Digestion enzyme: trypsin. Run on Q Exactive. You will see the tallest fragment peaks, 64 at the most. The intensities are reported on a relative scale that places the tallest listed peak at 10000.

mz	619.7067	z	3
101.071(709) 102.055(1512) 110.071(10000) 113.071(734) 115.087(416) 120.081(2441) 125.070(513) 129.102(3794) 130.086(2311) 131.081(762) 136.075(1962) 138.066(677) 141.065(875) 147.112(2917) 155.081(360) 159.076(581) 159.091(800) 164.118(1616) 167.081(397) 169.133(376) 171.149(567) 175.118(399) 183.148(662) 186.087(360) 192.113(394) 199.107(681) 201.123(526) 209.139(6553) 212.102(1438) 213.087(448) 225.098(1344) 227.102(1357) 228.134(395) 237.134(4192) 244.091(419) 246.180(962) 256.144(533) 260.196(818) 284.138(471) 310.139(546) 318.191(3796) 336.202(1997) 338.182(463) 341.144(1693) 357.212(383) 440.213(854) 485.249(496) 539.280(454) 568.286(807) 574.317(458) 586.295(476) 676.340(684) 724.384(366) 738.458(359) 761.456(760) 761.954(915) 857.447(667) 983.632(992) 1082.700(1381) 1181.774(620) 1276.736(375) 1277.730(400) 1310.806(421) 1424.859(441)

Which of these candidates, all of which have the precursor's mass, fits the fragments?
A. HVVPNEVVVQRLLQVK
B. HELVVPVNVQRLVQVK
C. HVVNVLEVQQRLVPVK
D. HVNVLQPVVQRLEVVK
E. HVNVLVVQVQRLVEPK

Candidate A. Series b and y, matched ions: 11 for A, 2 for B, 5 for C, 3 for D and 3 for E.

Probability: 0.99
Fragment ions: 101.071 (imm(Q)), 102.055 (imm(E)), 110.071 (imm(H)), 129.102 (y1-H2O+), 130.086 (y1-NH3+), 147.112 (y1+), 209.139 (a2+), 212.102 (int. PN), 228.134 (int. VQ), 237.134 (b2+), 244.091 (int. NE), 246.180 (y2+), 318.191 (b3-H2O+), 336.202 (b3+), 341.144 (int. PNE), 357.212 (y3-NH3+), 440.213 (int. VPNE), 539.280 (int. PNEVV), 676.340 (b6+), 761.456 (y13++), 761.954 (y13++ M+1), 857.447 (b8-NH3+), 983.632 (y8+), 1082.700 (y9+), 1181.774 (y10+), 1310.806 (y11+), 1424.859 (y12+)
Likely interfering peptide: HSIFTPEANPWANLEK/3 at m/z 618.64, with 225.098 (b2+), 338.182 (b3+), 485.249 (b4+), 574.317 (y5+), 586.295 (b5+)